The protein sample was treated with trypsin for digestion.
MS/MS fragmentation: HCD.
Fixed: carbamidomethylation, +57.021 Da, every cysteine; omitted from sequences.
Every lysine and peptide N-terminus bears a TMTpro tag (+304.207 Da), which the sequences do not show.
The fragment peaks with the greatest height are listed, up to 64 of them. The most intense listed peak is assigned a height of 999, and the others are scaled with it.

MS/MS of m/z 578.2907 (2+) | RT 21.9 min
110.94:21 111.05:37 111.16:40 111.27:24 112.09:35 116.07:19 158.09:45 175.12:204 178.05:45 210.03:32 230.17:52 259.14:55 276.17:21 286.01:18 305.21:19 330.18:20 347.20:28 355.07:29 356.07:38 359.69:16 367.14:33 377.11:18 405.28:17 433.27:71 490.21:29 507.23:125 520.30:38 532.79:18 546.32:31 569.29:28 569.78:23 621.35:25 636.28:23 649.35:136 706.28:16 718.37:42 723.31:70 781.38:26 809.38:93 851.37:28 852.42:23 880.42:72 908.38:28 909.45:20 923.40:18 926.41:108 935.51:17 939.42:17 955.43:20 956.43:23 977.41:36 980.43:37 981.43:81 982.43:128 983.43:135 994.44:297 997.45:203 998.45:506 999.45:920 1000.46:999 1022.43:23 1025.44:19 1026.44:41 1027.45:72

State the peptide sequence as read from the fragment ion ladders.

Taking the precursor at m/z 578.2907 with its charge of 2+, we get a neutral mass of 1154.567 Da.

y ladder (C-terminus first), start = water + proton (19.018):
y1 175.12: +156.10 = R
y2 276.17: +101.05 = T
y3 347.20: +71.03 = A
y4 507.23: +160.03 = C(+57.02)
y5 636.28: +129.05 = E
y6 723.31: +87.03 = S
Remainder from the last y ion to MH+: 432.26 = Q with the terminal +304.21

b-ion ladder, read starting at the N-terminus, from a single proton (1.007):
b1 433.27: +432.26 = Q with the terminal +304.21
b2 520.30: +87.03 = S
b3 649.35: +129.05 = E
b4 809.38: +160.03 = C(+57.02)
b5 880.42: +71.04 = A
End of the b ladder to MH+ - H2O: 257.14 = tentatively R + T, order unknown

The peptide comes out as QSECATR, calculated mass 1154.567 Da.

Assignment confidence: 0.99
Peak identities: {"112.09": "imm. R-NH3", "158.09": "y1-NH3", "175.12": "y1", "259.14": "y2-NH3", "276.17": "y2", "305.21": "tag ion", "330.18": "y3-NH3", "347.20": "y3", "377.11": "SEC internal", "405.28": "a1", "433.27": "b1", "490.21": "y4-NH3", "507.23": "y4", "520.30": "b2", "569.29": "precursor-H2O^2+", "569.78": "precursor-NH3^2+", "621.35": "a3", "636.28": "y5", "649.35": "b3", "706.28": "y6-NH3", "723.31": "y6", "781.38": "a4", "809.38": "b4", "852.42": "a5", "880.42": "b5"}